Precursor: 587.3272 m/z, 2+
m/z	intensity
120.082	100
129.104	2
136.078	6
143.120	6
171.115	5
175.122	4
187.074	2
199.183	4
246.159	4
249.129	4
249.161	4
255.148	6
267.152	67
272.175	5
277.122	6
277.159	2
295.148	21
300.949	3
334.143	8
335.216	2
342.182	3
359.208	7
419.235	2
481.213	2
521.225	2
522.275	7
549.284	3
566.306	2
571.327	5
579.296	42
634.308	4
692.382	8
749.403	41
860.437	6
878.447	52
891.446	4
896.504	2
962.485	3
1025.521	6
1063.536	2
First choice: no confident match
Precursor neutral mass: 1172.640 Da

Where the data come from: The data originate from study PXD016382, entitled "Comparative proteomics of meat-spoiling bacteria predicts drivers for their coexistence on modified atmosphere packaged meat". The sample: material: bacterial cells; medium: meat simulation medium; time: exponential growth phase. The peptides come from proteins digested with trypsin. These are HCD spectra acquired on Q Exactive HF-X.